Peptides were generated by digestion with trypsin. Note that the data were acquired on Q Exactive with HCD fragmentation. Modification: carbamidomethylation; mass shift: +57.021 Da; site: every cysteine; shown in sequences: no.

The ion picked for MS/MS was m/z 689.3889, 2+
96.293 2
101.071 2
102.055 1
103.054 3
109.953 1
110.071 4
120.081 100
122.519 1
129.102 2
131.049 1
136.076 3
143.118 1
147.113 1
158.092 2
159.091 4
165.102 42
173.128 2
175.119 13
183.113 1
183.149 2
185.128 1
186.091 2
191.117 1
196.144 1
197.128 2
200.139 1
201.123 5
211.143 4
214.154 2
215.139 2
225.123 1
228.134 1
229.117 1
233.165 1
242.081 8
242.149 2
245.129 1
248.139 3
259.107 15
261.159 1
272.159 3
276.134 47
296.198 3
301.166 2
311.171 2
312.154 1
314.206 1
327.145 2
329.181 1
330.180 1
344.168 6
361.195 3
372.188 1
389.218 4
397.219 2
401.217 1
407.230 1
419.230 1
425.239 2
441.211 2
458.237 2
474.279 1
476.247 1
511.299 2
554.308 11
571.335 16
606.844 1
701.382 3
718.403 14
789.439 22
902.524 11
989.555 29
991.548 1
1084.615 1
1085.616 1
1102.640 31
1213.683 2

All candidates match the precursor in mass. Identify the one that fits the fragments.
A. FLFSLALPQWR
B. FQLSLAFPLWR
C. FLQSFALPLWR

Candidate B. Per candidate, the matched b and y ions number 3 for A, 12 for B and 9 for C.

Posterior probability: 0.99
Labelled peaks: 175.119: y1; 361.195: y2; 474.279: y3; 571.335: y4; 718.403: y5; 789.439: y6; 902.524: y7; 989.555: y8; 1102.640: y9; 276.134: b2; 389.218: b3; 476.247: b4; 158.092: y1-NH3; 344.168: y2-NH3; 554.308: y4-NH3; 701.382: y5-NH3; 1085.616: y9-NH3; 606.844: y10-H2O++; 259.107: b2-NH3; 372.188: b3-NH3; 458.237: b4-H2O; 248.139: a2; 173.128: internal LS-CO; 183.113: internal LS-H2O; 183.149: internal PL-CO; 185.128: internal LA; 201.123: internal LS; 211.143: internal PL; 214.154: internal QL-CO; 242.149: internal QL; 245.129: internal FP; 272.159: internal SLA; 296.198: internal LSL-H2O; 311.171: internal QLS-H2O; 314.206: internal LSL; 329.181: internal QLS; 419.230: internal SLAF; 101.071: Q immonium; 120.081: F immonium; 159.091: W immonium